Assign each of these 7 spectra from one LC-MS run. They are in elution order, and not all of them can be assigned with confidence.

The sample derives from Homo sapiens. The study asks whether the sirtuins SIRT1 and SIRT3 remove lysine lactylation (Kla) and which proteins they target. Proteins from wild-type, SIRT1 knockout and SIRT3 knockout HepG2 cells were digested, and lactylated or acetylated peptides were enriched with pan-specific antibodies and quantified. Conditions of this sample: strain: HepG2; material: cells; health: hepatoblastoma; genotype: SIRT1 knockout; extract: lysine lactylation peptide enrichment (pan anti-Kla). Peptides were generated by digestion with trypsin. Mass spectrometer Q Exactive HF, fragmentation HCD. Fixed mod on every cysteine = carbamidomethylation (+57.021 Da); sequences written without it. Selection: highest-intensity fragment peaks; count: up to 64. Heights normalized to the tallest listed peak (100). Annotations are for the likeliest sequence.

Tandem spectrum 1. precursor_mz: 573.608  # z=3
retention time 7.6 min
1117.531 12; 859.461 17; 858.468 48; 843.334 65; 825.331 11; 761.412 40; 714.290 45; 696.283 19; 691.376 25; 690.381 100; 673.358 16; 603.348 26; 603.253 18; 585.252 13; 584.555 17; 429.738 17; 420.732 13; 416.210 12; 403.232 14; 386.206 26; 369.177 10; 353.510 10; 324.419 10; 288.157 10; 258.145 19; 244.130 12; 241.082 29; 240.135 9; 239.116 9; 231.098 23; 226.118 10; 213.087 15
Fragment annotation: y3 at 403.232, y4 at 603.348, y5 at 690.381, y6 at 761.412, y7 at 858.468, y7²⁺ at 429.738, y2-NH3 at 258.145, y3-NH3 at 386.206, y5-NH3 at 673.358, y7-H2O²⁺ at 420.732, b2-H2O at 241.082, b5-H2O at 585.252, b6-H2O at 714.290, b7-H2O at 843.334, a2 at 231.098, internal DK at 244.130, internal SK(+72.02) at 288.157
Peptide: EETDKEEPASK(+72.02)QQK
Certainty: 40%

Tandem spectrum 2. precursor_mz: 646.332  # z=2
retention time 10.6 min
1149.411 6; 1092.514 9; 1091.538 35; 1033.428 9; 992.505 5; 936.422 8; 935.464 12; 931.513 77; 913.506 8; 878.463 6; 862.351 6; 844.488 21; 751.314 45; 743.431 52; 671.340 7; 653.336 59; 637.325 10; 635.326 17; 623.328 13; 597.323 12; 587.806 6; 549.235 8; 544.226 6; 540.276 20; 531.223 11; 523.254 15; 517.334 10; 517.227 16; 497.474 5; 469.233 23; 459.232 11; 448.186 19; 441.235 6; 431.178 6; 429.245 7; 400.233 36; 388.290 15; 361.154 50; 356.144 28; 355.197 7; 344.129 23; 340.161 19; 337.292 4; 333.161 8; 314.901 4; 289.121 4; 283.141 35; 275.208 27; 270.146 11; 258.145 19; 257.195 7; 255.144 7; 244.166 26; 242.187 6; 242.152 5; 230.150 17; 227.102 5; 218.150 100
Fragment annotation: y2 at 275.208, y3 at 388.290, y4 at 517.334, y6 at 743.431, y8 at 931.513, y9 at 1091.538, b2 at 361.154, b3 at 448.186, b4 at 549.235, y2-H2O at 257.195, y8-H2O at 913.506, b2-NH3 at 344.129, b4-H2O at 531.223, a2 at 333.161, parent-H2O²⁺ at 637.325, internal PEE at 356.144, internal PEEI at 469.233, internal PEEIK at 597.323
Peptide: K(+72.02)CSTPEEIKK
Certainty: 75%

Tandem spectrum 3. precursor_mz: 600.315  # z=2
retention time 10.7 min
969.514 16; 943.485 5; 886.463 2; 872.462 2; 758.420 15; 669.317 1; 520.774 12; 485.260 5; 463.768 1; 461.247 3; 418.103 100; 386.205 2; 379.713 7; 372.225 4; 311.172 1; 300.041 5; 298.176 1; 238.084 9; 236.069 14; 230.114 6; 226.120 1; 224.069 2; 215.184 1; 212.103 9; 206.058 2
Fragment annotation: y4 at 461.247, y6 at 758.420, y6²⁺ at 379.713, y7 at 872.462, y8 at 969.514, y8²⁺ at 485.260, b2 at 230.114, b2-H2O at 212.103
Peptide: TQPNPK(+72.02)SQAR selected as M+1
Certainty: 40%

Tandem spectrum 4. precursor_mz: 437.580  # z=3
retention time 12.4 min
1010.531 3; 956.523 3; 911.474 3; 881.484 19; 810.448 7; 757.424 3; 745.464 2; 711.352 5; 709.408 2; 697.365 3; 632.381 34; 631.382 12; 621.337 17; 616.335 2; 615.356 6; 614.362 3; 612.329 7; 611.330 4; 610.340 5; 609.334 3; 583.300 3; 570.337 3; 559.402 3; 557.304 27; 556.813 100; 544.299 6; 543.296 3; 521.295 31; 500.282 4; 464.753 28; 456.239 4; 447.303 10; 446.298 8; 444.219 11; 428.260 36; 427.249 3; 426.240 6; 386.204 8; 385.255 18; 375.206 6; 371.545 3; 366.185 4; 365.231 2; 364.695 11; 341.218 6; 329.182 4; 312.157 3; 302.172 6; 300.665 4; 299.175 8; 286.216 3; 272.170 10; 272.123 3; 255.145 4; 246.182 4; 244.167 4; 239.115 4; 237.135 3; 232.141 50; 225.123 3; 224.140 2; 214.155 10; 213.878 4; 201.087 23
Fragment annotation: y2 at 272.170, y3 at 385.255, y4 at 500.282, y5 at 557.304, y6 at 757.424, b3 at 365.231, b7 at 810.448, y2-NH3 at 255.145
Peptide: KVHTSK(+72.02)GDLPR selected as M+1
Certainty: 40%

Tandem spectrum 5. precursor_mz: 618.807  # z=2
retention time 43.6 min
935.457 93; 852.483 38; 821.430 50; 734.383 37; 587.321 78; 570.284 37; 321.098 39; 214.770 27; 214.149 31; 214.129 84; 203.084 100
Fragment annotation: y4 at 587.321, y5 at 734.383, y7 at 935.457, b2 at 203.084, y4-NH3 at 570.284
Peptide: MAVNSFPK(+72.02)DR
Certainty: 75%

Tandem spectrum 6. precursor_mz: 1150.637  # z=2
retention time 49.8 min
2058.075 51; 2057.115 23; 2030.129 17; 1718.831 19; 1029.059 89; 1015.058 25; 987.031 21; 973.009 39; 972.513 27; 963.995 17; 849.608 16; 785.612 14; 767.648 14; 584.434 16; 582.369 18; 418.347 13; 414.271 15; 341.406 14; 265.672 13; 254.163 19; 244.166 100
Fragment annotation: y2 at 244.166, y4 at 414.271, b4 at 582.369, b19²⁺ at 972.513, b20 at 2057.115, b20²⁺ at 1029.059, b19-NH3²⁺ at 963.995, internal PR at 254.163, b19²⁺ 13C at 973.009
Peptide: K(+72.02)KPRPPPALGPEETSASAGLPK
Certainty: 20%
Lower-ranked matches: KK(+72.02)PRPPPALGPEETSASAGLPK, probability 15%

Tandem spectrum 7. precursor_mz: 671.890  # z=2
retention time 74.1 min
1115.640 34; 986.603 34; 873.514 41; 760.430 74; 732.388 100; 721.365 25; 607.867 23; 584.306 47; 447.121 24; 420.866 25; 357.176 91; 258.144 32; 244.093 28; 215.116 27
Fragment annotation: y6 at 760.430, y7 at 873.514, y8 at 986.603, y9 at 1115.640, b3 at 357.176, internal NE at 244.093
Peptide: INEILSNALK(+72.02)R
Certainty: 40%